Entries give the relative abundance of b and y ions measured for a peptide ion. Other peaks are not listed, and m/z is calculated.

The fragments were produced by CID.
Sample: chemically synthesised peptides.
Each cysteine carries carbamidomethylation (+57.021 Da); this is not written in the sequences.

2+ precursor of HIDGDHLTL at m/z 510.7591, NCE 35
1) 445.212	100 b8^2
2) 394.688	38 b7^2
3) 338.146	31 b6^2
4) 675.284	19 b6
5) 788.369	17 b7
6) 770.368	16 y7
7) 423.199	15 b4
8) 251.150	12 b2
9) 233.150	10 y2
10) 538.226	6 b5
11) 483.293	4 y4
12) 883.452	4 y8
13) 366.177	3 b3
14) 385.688	3 y7^2
15) 655.341	3 y6
16) 328.174	2 y6^2
17) 346.234	2 y3
18) 889.416	2 b8

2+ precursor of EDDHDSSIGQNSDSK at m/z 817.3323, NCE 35
1) 735.327	100 y7
2) 695.297	57 y13^2
3) 1022.475	54 y10
4) 637.784	49 y12^2
5) 1137.502	42 y11
6) 1400.520	34 b13
7) 550.247	29 y5
8) 848.411	29 y8
9) 786.254	25 b7
10) 612.190	21 b5
11) 744.279	17 b14^2
12) 899.338	17 b8
13) 1084.418	17 b10
14) 935.443	16 y9
15) 752.811	13 y14^2
16) 234.145	12 y2
17) 497.163	9 b4
18) 699.222	9 b6
19) 956.359	8 b9
20) 1487.552	7 b14
21) 1198.461	5 b11
22) 436.204	4 y4
23) 678.305	4 y6
24) 1274.561	4 y12
25) 368.167	3 y7^2
26) 542.713	3 b10^2
27) 569.255	3 y11^2
28) 643.250	3 b12^2
29) 700.763	3 b13^2
30) 349.172	1 y3
31) 1285.493	1 b12

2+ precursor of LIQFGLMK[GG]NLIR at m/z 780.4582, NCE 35
1) 757.468	100 y5
2) 1058.614	86 y8
3) 888.508	78 y6
4) 667.374	72 y10^2
5) 1205.682	65 y9
6) 515.330	62 y4
7) 1385.797	33 b11
8) 723.916	30 y11^2
9) 672.408	28 b6
10) 1045.586	26 b8
11) 1001.592	24 y7
12) 1272.713	23 b10
13) 355.234	22 b3
14) 288.203	21 y2
15) 401.287	19 y3
16) 603.345	18 y9^2
17) 803.448	18 b7
18) 502.302	17 b4
19) 1333.741	14 y10
20) 559.324	11 b5
21) 501.300	8 y7^2
22) 444.758	7 y6^2
23) 1159.629	7 b9
24) 636.860	6 b10^2
25) 529.811	5 y8^2
26) 227.175	4 b2
27) 580.318	3 b9^2
28) 693.402	2 b11^2
29) 523.297	1 b8^2

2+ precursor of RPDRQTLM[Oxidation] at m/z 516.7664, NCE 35
1) 508.244	100 y4
2) 377.701	46 b6^2
3) 434.243	43 b7^2
4) 867.480	40 b7
5) 166.053	26 y1
6) 254.161	23 b2
7) 369.188	20 b3
8) 779.372	14 y6
9) 664.345	11 y5
10) 263.148	3 b4^2
11) 438.716	3 y7^2

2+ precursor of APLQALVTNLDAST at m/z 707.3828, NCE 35
1) 693.429	100 b7
2) 1207.668	57 b12
3) 594.361	29 b6
4) 721.336	29 y7
5) 1021.604	29 b10
6) 820.405	14 y8
7) 1136.631	14 b11

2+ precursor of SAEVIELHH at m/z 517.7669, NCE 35
1) 648.346	100 y5
2) 747.415	44 y6
3) 535.262	40 y4
4) 438.732	35 y7^2
5) 288.119	31 b3
6) 387.187	29 b4
7) 500.271	18 b5
8) 406.220	16 y3
9) 876.457	16 y7
10) 879.457	16 b8
11) 159.076	9 b2
12) 474.251	8 y8^2
13) 156.077	7 y1
14) 629.314	6 b6
15) 293.136	5 y2
16) 324.677	4 y5^2
17) 374.211	4 y6^2
18) 742.398	4 b7
19) 440.232	3 b8^2

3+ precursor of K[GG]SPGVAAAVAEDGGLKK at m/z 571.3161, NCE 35
1) 691.886	100 y15^2
2) 502.335	8 y5
3) 817.441	8 y8
4) 330.177	7 b2
5) 735.402	6 y16^2
6) 796.431	6 b8
7) 398.719	5 b8^2
8) 746.404	5 y7
9) 565.314	4 y12^2
10) 363.201	3 b7^2
11) 458.759	3 y9^2
12) 725.394	3 b7
13) 409.224	2 y8^2
14) 448.253	2 b9^2
15) 494.277	2 y10^2
16) 605.807	2 b12^2
17) 617.362	2 y6
18) 643.359	2 y14^2
19) 654.357	2 b6
20) 895.500	2 b9
21) 916.510	2 y9
22) 484.251	1 b4
23) 529.796	1 y11^2
24) 583.320	1 b5
25) 783.418	1 b16^2
26) 987.547	1 y10

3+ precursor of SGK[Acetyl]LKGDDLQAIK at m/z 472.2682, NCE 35
1) 550.819	100 y10^2
2) 635.872	68 y11^2
3) 315.166	39 b3
4) 664.383	34 y12^2
5) 459.293	28 y4
6) 364.701	17 b7^2
7) 494.277	17 y9^2
8) 331.234	15 y3
9) 578.304	15 b11^2
10) 572.377	13 y5
11) 422.214	12 b8^2
12) 687.404	12 y6
13) 859.452	12 y8
14) 428.250	10 b4
15) 542.785	9 b10^2
16) 843.421	9 b8
17) 147.113	5 y1
18) 634.846	5 b12^2
19) 145.061	4 b2
20) 260.197	4 y2
21) 728.394	4 b7
22) 278.676	3 b5^2
23) 556.345	3 b5
24) 286.692	2 y5^2
25) 344.205	2 y6^2
26) 401.719	2 y7^2
27) 430.230	2 y8^2
28) 478.756	2 b9^2
29) 613.367	2 b6
30) 802.430	2 y7
31) 956.505	2 b9
32) 1155.600	2 b11
33) 307.187	1 b6^2

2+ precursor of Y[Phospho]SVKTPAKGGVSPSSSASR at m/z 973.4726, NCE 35
1) 1287.665	100 y14
2) 955.465	84 b8
3) 991.480	51 y11
4) 1388.713	41 y15
5) 691.337	28 y7
6) 778.369	23 y8
7) 934.459	18 y10
8) 1119.575	16 y12
9) 1168.576	12 b11
10) 758.908	11 y16^2
11) 1255.608	10 b12
12) 558.232	8 b4
13) 659.280	7 b5
14) 808.442	7 y17^2
15) 827.370	5 b7
16) 333.188	4 y3
17) 560.291	4 y12^2
18) 877.437	4 y9
19) 1190.612	4 y13
20) 507.252	3 y5
21) 644.336	3 y14^2
22) 694.860	3 y15^2
23) 430.137	2 b3
24) 584.792	2 b11^2
25) 676.834	2 b13^2
26) 756.333	2 b6
27) 842.901	2 b17^2
28) 851.958	2 y18^2
29) 1069.508	2 b10
30) 1352.661	2 b13
31) 1771.826	2 b18
32) 420.220	1 y4
33) 594.284	1 y6
34) 595.810	1 y13^2
35) 886.417	1 b18^2
36) 1516.808	1 y16
37) 1526.725	1 b15
38) 1613.757	1 b16

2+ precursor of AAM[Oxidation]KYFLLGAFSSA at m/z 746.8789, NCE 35
1) 954.512	100 b8
2) 702.355	70 b13^2
3) 728.344	48 b6
4) 1082.570	48 b10
5) 539.246	46 y6
6) 652.330	45 y7
7) 841.428	44 b7
8) 658.839	31 b12^2
9) 765.414	26 y8
10) 615.323	25 b11^2
11) 1229.639	23 b11
12) 711.360	17 y13^2
13) 411.187	16 y4
14) 675.842	15 y12^2
15) 1011.533	14 b9
16) 581.275	10 b5
17) 1203.641	9 y11
18) 541.789	8 b10^2
19) 912.483	8 y9
20) 482.225	7 y5
21) 602.324	7 y11^2
22) 1075.546	7 y10
23) 264.119	5 y3
24) 418.212	4 b4
25) 1316.671	3 b12
26) 290.117	2 b3
27) 506.270	2 b9^2

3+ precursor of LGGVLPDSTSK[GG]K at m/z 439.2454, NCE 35
1) 601.822	100 y11^2
2) 573.312	90 y10^2
3) 495.267	82 y8^2
4) 327.203	39 b4
5) 544.801	29 y9^2
6) 476.283	24 y3
7) 664.362	22 y5
8) 537.340	20 b6
9) 332.685	18 y5^2
10) 577.330	16 y4
11) 389.251	15 y2
12) 652.366	15 b7
13) 171.113	14 b2
14) 390.198	12 y6^2
15) 585.312	12 b11^2
16) 228.134	11 b3
17) 779.389	11 y6
18) 289.169	10 y4^2
19) 147.113	9 y1
20) 876.442	7 y7
21) 238.645	2 y3^2
22) 438.725	2 y7^2
23) 739.398	2 b8
24) 840.446	2 b9
25) 195.129	1 y2^2